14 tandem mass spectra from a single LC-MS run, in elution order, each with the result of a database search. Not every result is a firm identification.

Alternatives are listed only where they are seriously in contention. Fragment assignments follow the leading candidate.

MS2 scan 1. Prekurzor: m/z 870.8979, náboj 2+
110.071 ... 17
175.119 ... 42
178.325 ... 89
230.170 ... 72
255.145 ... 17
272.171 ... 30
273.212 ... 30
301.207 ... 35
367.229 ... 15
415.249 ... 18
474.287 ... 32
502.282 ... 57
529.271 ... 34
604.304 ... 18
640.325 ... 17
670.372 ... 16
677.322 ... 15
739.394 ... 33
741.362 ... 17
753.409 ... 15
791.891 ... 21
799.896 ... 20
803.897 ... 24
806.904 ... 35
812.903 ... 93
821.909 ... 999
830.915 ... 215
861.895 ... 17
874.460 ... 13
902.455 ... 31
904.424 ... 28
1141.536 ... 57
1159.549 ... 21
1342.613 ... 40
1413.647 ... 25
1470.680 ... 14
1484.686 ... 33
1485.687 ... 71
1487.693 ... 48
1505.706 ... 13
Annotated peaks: {"175.119": "y1+ +R", "272.171": "y2+ +P", "604.304": "y6+", "741.362": "y7+ +H", "904.424": "y8+ +Y", "301.207": "b1+ +[+229.1629]-A", "415.249": "b3+ +GG", "502.282": "b4+ +S", "670.372": "b6+ +PA", "255.145": "y2-NH3+", "529.271": "y5-H2O+", "1141.536": "y11-H3PO4+", "1342.613": "y14-H3PO4+", "739.394": "b7-H3PO4+", "902.455": "b8-H3PO4+", "273.212": "a1+", "474.287": "a4+", "821.909": "precursor-H3PO4++", "861.895": "precursor-H2O++", "110.071": "H immonium", "230.170": "intact tag"}
Best match: [+229.1629]-AGGSPAS[+79.9663]YHGSTSPR 98%
Mods: a TMT 6/10/11-plex tag on the N-terminus and phosphorylation on S7 | Cleavages seen: 9 of 14 | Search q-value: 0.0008 | Protein match: Epsin-2 (Epn2, Q8CHU3) | Taxon: Mus musculus

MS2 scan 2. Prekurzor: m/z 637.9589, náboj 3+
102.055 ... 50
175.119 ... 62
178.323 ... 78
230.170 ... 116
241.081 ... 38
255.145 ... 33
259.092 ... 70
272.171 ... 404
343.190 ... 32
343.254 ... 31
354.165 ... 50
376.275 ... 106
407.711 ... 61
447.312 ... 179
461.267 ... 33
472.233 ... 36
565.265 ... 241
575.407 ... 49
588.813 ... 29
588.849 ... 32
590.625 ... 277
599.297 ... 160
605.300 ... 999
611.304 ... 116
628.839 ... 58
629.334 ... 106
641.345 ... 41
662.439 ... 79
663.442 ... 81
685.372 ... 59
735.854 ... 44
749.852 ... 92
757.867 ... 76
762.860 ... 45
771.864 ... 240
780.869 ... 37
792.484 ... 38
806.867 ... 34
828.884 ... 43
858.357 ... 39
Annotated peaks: {"175.119": "y1+ +R", "272.171": "y2+ +P", "685.372": "y5+ +RQE", "343.190": "y5++", "407.711": "y6++ +E", "472.233": "y7++ +E", "565.265": "y9++ +GE", "343.254": "b1+ +[+229.1629]-L", "255.145": "y2-NH3+", "771.864": "b12-H3PO4++", "605.300": "precursor-H3PO4+++", "241.081": "internal-EE-H2O", "259.092": "internal-EE", "102.055": "E immonium", "230.170": "intact tag"}
Best match: [+229.1629]-LGTS[+79.9663]DGEEERQEPR 65%; or [+229.1629]-LGT[+79.9663]SDGEEERQEPR 30%
The doubt is over which residue is modified.
Protein match: tRNA methyltransferase 10 homolog A (Trmt10a, Q8C1Z8) | Taxon: Mus musculus

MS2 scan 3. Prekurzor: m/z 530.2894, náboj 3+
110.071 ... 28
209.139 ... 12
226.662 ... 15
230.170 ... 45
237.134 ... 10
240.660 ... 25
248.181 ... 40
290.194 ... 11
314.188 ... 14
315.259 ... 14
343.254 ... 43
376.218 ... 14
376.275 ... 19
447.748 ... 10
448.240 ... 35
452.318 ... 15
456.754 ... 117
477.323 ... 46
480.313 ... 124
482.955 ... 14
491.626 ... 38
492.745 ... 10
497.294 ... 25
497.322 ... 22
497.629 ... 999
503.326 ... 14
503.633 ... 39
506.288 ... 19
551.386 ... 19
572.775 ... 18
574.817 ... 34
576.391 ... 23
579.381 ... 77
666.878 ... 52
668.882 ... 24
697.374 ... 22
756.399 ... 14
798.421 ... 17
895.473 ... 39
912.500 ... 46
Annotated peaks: {"343.254": "b1+ +[+229.1629]-L", "480.313": "b2+ +H", "240.660": "b2++", "579.381": "b3+ +V", "290.194": "b3++", "314.188": "y5-H3PO4++", "912.500": "y8-H3PO4+", "456.754": "y8-H3PO4++", "506.288": "y9-H3PO4++", "574.817": "y10-H3PO4++", "315.259": "a1+", "452.318": "a2+", "551.386": "a3+", "497.629": "precursor-H3PO4+++", "209.139": "internal-HV-CO", "237.134": "internal-HV", "110.071": "H immonium", "230.170": "intact tag"}
Best match: [+229.1629]-LHVPTSQVRS[+79.9663]R 75%; or [+229.1629]-LHVPTS[+79.9663]QVRSR 10%; or [+229.1629]-LHVPT[+79.9663]SQVRSR 5%
The doubt is over which residue is modified.
Protein match: Myotilin (Myot, Q9JIF9) | Taxon: Mus musculus

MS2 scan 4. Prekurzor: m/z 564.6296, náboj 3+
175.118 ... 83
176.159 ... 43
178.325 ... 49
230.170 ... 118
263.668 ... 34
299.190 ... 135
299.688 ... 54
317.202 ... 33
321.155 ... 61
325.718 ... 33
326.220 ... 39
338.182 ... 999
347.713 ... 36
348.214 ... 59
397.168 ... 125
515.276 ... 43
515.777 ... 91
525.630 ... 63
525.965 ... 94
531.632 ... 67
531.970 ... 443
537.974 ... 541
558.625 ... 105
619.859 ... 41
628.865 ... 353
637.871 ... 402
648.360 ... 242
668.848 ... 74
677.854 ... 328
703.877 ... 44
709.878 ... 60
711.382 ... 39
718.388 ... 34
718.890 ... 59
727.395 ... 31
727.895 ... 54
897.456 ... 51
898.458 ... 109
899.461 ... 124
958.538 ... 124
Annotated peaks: {"175.118": "y1+ +R", "338.182": "y2+ +Y", "648.360": "y9++", "397.168": "b1+ +[+229.1629]-S[+79.9663]", "677.854": "b8++", "321.155": "y2-NH3+", "628.865": "b8-H3PO4++", "668.848": "b8-H2O++", "531.970": "precursor-H3PO4+++", "558.625": "precursor-H2O+++", "230.170": "intact tag"}
Best match: [+229.1629]-S[+79.9663]PTK[+229.1629]SSLDYR 90%
Mods: a TMT 6/10/11-plex tag on the N-terminus, phosphorylation on S1 and a TMT 6/10/11-plex tag on K4 | Cleavages seen: 3 of 9 | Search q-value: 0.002 | Protein match: RNA-binding protein 14 (Rbm14, Q8C2Q3) | Taxon: Mus musculus

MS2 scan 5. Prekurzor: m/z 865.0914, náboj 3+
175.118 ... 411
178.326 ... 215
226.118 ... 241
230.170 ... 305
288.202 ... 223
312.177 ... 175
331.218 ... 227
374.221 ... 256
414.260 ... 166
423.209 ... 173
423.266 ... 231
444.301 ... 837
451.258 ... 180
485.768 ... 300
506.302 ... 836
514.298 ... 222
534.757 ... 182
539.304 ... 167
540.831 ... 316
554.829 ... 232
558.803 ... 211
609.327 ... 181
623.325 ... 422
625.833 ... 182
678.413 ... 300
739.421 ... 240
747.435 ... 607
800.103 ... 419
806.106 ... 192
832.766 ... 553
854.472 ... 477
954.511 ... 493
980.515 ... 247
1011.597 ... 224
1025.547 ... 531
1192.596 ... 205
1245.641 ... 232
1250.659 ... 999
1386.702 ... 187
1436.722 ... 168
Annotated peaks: {"175.118": "y1+ +R", "312.177": "y2+ +H", "539.304": "y4+ +QV", "739.421": "y6+ +TV", "954.511": "y8+ +SQ", "1025.547": "y9+ +A", "1250.659": "y11+ +PQ", "625.833": "y11++", "1436.722": "y13+ +GE", "331.218": "b1+ +[+229.1629]-T", "444.301": "b2+ +L", "678.413": "b4+ +PH", "423.209": "b5++ +S[+79.9663]", "747.435": "b5-H3PO4+", "374.221": "b5-H3PO4++", "451.258": "b7-H3PO4++", "534.757": "b8-H2O++", "558.803": "b10-H3PO4++", "1245.641": "b11-H3PO4+", "623.325": "b11-H3PO4++", "226.118": "internal-PQ", "230.170": "intact tag"}
Best match: [+229.1629]-TLPHS[+79.9663]PGSAGEPQASQTVQVHR 99%
Mods: a TMT 6/10/11-plex tag on the N-terminus and phosphorylation on S5 | Cleavages seen: 12 of 21 | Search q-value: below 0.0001 | Protein match: Myomesin-3 (Myom3, A2ABU4) | Taxon: Mus musculus

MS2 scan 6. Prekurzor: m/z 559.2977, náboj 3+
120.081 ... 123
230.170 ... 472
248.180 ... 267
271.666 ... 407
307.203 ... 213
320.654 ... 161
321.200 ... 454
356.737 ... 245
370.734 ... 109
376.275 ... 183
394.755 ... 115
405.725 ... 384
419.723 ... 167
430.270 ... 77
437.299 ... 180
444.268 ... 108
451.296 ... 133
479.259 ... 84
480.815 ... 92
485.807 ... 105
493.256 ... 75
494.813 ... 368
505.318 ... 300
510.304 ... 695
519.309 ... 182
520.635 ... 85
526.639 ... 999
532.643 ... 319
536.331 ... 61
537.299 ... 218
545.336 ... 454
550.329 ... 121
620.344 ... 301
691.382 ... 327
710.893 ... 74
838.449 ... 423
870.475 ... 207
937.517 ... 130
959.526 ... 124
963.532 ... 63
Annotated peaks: {"376.275": "y1+ +K[+229.1629]", "505.318": "y2+ +E", "620.344": "y3+ +D", "691.382": "y4+ +A", "937.517": "y6+ +VF", "320.654": "b3++ +[+229.1629]-RSS[+79.9663]", "419.723": "b5++ +VV", "493.256": "b6++ +F", "271.666": "b3-H3PO4++", "321.200": "b4-H3PO4++", "370.734": "b5-H3PO4++", "444.268": "b6-H3PO4++", "537.299": "b8-H3PO4++", "526.639": "precursor-H3PO4+++", "838.449": "precursor++", "120.081": "F immonium", "230.170": "intact tag"}
Best match: [+229.1629]-RSS[+79.9663]VVFADEK[+229.1629] 80%; or [+229.1629]-RS[+79.9663]SVVFADEK[+229.1629] 20%
The doubt is over which residue is modified.
Protein match: Dedicator of cytokinesis protein 2 (Dock2, Q8C3J5) | Taxon: Mus musculus

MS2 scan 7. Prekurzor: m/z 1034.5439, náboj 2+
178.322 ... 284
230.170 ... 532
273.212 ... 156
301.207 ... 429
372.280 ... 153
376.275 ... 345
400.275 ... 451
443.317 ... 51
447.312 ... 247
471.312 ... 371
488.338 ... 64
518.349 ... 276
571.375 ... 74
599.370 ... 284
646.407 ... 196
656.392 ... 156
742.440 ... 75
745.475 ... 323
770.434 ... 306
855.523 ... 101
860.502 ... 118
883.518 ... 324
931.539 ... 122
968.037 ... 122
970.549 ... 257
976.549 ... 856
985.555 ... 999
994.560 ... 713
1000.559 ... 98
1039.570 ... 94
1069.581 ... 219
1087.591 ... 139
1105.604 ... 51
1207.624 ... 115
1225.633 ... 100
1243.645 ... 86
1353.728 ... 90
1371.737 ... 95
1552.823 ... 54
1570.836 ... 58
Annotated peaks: {"376.275": "y1+ +K[+229.1629]", "447.312": "y2+ +A", "518.349": "y3+ +A", "646.407": "y4+ +Q", "745.475": "y5+ +V", "860.502": "y6+ +D", "931.539": "y7+ +A", "301.207": "b1+ +[+229.1629]-A", "400.275": "b2+ +V", "471.312": "b3+ +A", "599.370": "b4+ +Q", "656.392": "b5+ +G", "770.434": "b6+ +N", "883.518": "b7+ +L", "970.549": "b8+ +S", "1000.559": "y8-H3PO4+", "1087.591": "y9-H3PO4+", "1371.737": "y12-H3PO4+", "1570.836": "y14-H3PO4+", "1039.570": "b9-H3PO4+", "1225.633": "b11-H3PO4+", "273.212": "a1+", "372.280": "a2+", "443.317": "a3+", "571.375": "a4+", "742.440": "a6+", "855.523": "a7+", "985.555": "precursor-H3PO4++", "230.170": "intact tag"}
Best match: [+229.1629]-AVAQGNLSS[+79.9663]ADVQAAK[+229.1629] 98%
Mods: a TMT 6/10/11-plex tag on the N-terminus, phosphorylation on S9 and a TMT 6/10/11-plex tag on K16 | Cleavages seen: 15 of 15 | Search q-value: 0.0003 | Protein match: Cytochrome b-c1 complex subunit 2, mitochondrial (Uqcrc2, Q9DB77) | Taxon: Mus musculus

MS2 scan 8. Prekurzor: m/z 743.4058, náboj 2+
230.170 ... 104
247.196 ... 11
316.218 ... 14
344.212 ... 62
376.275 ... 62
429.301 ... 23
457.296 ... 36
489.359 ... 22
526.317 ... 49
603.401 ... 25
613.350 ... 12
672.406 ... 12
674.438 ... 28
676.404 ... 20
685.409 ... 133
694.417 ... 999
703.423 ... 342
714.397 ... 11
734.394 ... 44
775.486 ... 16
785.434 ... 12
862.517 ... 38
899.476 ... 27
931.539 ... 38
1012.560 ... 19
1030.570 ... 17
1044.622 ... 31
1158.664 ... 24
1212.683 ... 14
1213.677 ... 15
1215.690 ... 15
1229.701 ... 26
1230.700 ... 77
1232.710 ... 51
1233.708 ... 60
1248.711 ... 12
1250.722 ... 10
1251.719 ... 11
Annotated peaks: {"376.275": "y1+ +K[+229.1629]", "489.359": "y2+ +L", "603.401": "y3+ +N", "674.438": "y4+ +A", "775.486": "y5+ +T", "862.517": "y6+ +S", "344.212": "b1+ +[+229.1629]-N", "457.296": "b2+ +L", "931.539": "y7-H3PO4+", "1044.622": "y8-H3PO4+", "526.317": "b3-H3PO4+", "613.350": "b4-H3PO4+", "714.397": "b5-H3PO4+", "785.434": "b6-H3PO4+", "899.476": "b7-H3PO4+", "1012.560": "b8-H3PO4+", "316.218": "a1+", "429.301": "a2+", "694.417": "precursor-H3PO4++", "734.394": "precursor-H2O++", "230.170": "intact tag"}
Best match: [+229.1629]-NLS[+79.9663]STANLK[+229.1629] 98%
Mods: a TMT 6/10/11-plex tag on the N-terminus, phosphorylation on S3 and a TMT 6/10/11-plex tag on K9 | Cleavages seen: 8 of 8 | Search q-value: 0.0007 | Protein match: Titin (Ttn, A2ASS6) | Taxon: Mus musculus

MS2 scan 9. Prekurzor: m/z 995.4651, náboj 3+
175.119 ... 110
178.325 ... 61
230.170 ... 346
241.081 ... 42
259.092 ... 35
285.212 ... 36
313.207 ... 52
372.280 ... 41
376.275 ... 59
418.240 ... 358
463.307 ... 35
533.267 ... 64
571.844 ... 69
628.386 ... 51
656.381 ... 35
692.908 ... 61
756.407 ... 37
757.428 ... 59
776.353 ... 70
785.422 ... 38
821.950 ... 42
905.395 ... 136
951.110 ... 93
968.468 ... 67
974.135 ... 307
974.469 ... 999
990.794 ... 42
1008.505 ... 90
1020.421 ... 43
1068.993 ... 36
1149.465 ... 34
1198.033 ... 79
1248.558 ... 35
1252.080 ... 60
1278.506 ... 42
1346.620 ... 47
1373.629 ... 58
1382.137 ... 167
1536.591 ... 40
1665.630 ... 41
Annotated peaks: {"175.119": "y1+ +R", "418.240": "y4+ +SGV", "533.267": "y5+ +D", "776.353": "y7+ +NE", "905.395": "y8+ +E", "1020.421": "y9+ +D", "1149.465": "y10+ +E", "1278.506": "y11+ +E", "1536.591": "y13+ +EE", "1665.630": "y14+ +E", "656.381": "b4-CH4SO+", "785.422": "b5-CH4SO+", "974.469": "b12-NH3++", "974.135": "precursor-CH4SO+++", "241.081": "internal-EE-H2O", "259.092": "internal-EE", "230.170": "intact tag"}
Best match: [+229.1629]-M[+15.9949]LTEEK[+229.1629]IEEEEEDENEDSGVR 99%
Mods: a TMT 6/10/11-plex tag on the N-terminus, oxidation on M1 and a TMT 6/10/11-plex tag on K6 | Cleavages seen: 10 of 20 | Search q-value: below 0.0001

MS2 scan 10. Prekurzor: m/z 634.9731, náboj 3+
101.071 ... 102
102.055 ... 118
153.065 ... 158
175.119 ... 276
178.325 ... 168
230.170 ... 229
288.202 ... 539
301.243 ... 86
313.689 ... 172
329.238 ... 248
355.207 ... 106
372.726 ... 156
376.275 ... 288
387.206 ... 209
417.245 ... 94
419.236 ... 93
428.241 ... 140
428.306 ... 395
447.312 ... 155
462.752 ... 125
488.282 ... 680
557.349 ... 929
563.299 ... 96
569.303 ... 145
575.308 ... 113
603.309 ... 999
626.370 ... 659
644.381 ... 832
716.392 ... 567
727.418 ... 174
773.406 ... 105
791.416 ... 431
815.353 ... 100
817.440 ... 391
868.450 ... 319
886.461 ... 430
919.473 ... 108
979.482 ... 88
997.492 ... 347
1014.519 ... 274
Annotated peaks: {"175.119": "y1+ +R", "288.202": "y2+ +I", "417.245": "y3+ +E", "488.282": "y4+ +A", "603.309": "y5+ +D", "716.392": "y6+ +L", "817.440": "y7+ +T", "329.238": "b1+ +[+229.1629]-V", "428.306": "b2+ +V", "557.349": "b3+ +E", "644.381": "b4+ +S", "791.416": "b5+ +M[+15.9949]", "919.473": "b6+ +Q", "886.461": "y8-H3PO4+", "1014.519": "y9-H3PO4+", "626.370": "b4-H2O+", "727.418": "b5-CH4SO+", "773.406": "b5-H2O+", "301.243": "a1+", "101.071": "Q immonium", "102.055": "E immonium", "230.170": "intact tag"}
Best match: [+229.1629]-VVESM[+15.9949]QS[+79.9663]TLDAEIR 95%
Mods: a TMT 6/10/11-plex tag on the N-terminus, oxidation on M5 and phosphorylation on S7 | Cleavages seen: 13 of 13 | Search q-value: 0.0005

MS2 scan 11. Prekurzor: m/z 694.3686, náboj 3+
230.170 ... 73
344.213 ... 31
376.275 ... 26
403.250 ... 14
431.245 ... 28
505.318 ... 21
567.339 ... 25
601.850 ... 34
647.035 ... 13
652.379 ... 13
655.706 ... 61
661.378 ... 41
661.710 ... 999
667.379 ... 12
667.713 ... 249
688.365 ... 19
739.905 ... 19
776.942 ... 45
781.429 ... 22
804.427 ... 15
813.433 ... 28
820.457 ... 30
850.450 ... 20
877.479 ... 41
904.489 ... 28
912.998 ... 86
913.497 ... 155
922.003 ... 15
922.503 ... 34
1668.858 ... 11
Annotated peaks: {"376.275": "y1+ +K[+229.1629]", "505.318": "y2+ +E", "781.429": "y4+ +FE", "344.213": "b1+ +[+229.1629]-N", "431.245": "b2+ +S", "567.339": "b6++", "850.450": "y5-H3PO4+", "776.942": "y9-H3PO4++", "820.457": "y10-H3PO4++", "601.850": "b7-H3PO4++", "739.905": "b9-H3PO4++", "804.427": "b10-H3PO4++", "403.250": "a2+", "661.710": "precursor-H3PO4+++", "688.365": "precursor-H2O+++", "230.170": "intact tag"}
Best match: [+229.1629]-NSPTFK[+229.1629]S[+79.9663]FEEK[+229.1629] 98%
Mods: a TMT 6/10/11-plex tag on the N-terminus, a TMT 6/10/11-plex tag on K6, phosphorylation on S7 and a TMT 6/10/11-plex tag on K11 | Cleavages seen: 6 of 10 | Protein match: Tumor protein D52 (Tpd52, Q62393) | Taxon: Mus musculus

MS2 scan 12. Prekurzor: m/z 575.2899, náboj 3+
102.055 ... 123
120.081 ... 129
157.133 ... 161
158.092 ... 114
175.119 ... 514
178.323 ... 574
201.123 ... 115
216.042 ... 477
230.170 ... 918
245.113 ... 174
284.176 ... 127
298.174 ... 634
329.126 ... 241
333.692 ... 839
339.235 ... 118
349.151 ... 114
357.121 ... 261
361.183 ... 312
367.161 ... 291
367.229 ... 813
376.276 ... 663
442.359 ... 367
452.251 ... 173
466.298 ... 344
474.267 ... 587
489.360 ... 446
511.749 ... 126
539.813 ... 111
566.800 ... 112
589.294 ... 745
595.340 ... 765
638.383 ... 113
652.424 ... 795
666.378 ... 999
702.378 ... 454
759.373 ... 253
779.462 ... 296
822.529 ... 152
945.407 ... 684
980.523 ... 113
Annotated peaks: {"175.119": "y1+ +R", "361.183": "y3+ +AD", "474.267": "y4+ +I", "589.294": "y5+ +D", "702.378": "y6+ +I", "945.407": "y7+ +Y[+79.9663]", "367.229": "b1+ +[+229.1629]-H", "466.298": "b2+ +V", "595.340": "b3+ +E", "298.174": "b3++", "666.378": "b4+ +A", "333.692": "b4++", "779.462": "b5+ +I", "511.749": "b6++ +Y[+79.9663]", "158.092": "y1-NH3+", "339.235": "a1+", "638.383": "a4+", "329.126": "internal-IY[+79.9663]-CO", "357.121": "internal-IY[+79.9663]", "102.055": "E immonium", "216.042": "Y(ph) immonium", "230.170": "intact tag"}
Best match: [+229.1629]-HVEAIY[+79.9663]IDIADR 99%
Mods: a TMT 6/10/11-plex tag on the N-terminus and phosphorylation on Y6 | Cleavages seen: 10 of 11 | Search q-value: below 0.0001 | Protein match: Phosphatidylinositol transfer protein alpha isoform (Pitpna, P53810) | Taxon: Mus musculus

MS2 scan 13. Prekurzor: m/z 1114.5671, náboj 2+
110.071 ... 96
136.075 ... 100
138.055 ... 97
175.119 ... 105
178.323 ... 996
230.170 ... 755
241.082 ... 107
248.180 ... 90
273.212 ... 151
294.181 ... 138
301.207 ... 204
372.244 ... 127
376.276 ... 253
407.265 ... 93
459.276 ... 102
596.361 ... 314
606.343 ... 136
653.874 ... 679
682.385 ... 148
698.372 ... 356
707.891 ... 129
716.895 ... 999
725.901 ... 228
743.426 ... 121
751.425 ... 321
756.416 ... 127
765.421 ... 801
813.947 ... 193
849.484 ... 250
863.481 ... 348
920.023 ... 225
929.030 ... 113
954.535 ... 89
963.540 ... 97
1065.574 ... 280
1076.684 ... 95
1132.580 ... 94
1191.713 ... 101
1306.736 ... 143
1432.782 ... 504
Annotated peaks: {"698.372": "y7+", "301.207": "b1+ +[+229.1629]-A", "372.244": "b2+ +A", "459.276": "b3+ +S", "606.343": "b4+ +F", "1076.684": "b6+ +LK[+229.1629]", "1191.713": "b7+ +D", "1306.736": "b8+ +D", "653.874": "b8++", "682.385": "b9++ +G", "1432.782": "b10-H3PO4+", "716.895": "b10-H3PO4++", "765.421": "b11-H3PO4++", "813.947": "b12-H3PO4++", "863.481": "b13-H3PO4++", "920.023": "b14-H3PO4++", "963.540": "b15-H3PO4++", "273.212": "a1+", "1065.574": "precursor-H3PO4++", "294.181": "internal-PPV", "407.265": "internal-PPVL", "230.170": "intact tag"}
Best match: [+229.1629]-AASFLK[+229.1629]DDGS[+79.9663]PPVLSAD 99%
Mods: a TMT 6/10/11-plex tag on the N-terminus, a TMT 6/10/11-plex tag on K6 and phosphorylation on S10 | Cleavages seen: 9 of 16 | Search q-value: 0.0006 | Protein match: Serine/threonine-protein kinase RIO3 (Riok3, Q9DBU3) | Taxon: Mus musculus

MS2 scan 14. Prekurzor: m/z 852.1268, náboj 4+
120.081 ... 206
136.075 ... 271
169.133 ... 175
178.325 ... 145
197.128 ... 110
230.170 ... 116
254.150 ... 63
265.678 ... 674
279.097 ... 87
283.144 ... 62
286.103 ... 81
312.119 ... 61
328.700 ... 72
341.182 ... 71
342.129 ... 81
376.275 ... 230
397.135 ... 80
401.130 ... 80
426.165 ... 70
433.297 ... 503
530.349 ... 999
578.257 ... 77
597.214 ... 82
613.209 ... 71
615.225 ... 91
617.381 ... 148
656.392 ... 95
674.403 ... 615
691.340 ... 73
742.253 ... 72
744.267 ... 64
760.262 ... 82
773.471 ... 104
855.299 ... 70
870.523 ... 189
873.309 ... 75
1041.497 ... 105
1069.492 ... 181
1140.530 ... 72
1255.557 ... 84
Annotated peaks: {"376.275": "y1+ +K[+229.1629]", "433.297": "y2+ +G", "530.349": "y3+ +P", "265.678": "y3++", "617.381": "y4+ +S", "674.403": "y5+ +G", "773.471": "y6+ +V", "870.523": "y7+ +P", "656.392": "y5-H2O+", "328.700": "y5-H2O++", "312.119": "b3-H3PO4+", "615.225": "b6-H3PO4+", "744.267": "b7-H3PO4+", "873.309": "b8-H3PO4+", "169.133": "internal-PV-CO", "197.128": "internal-PV", "254.150": "internal-PVG", "279.097": "internal-YD", "341.182": "internal-PVGS", "342.129": "internal-PED", "426.165": "internal-FYD", "578.257": "internal-PEDVH", "691.340": "internal-PEDVHL", "120.081": "F immonium", "136.075": "Y immonium", "230.170": "intact tag"}
Best match: [+42.0106]-AS[+79.9663]ESDTEEFYDAPEDVHLGTGYPVGSPGK[+229.1629] 50%; or [+42.0106]-ASES[+79.9663]DTEEFYDAPEDVHLGTGYPVGSPGK[+229.1629] 20%; or [+42.0106]-ASESDT[+79.9663]EEFYDAPEDVHLGTGYPVGSPGK[+229.1629] 15%
The doubt is over which residue is modified.
Protein match: WD repeat-containing protein 44 (Wdr44, Q6NVE8) | Taxon: Mus musculus

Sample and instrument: Species of origin: Mus musculus. Recorded for this sample: strain: C57BL/6J; material: quadriceps muscle; extract: TiO2 phosphopeptide enrichment (acetyl-lysine flow-through); sex: female; mixed groups: young, aged, aged + Corylin, pooled reference. For digestion, trypsin was used. Analysis was carried out on Orbitrap Fusion Lumos.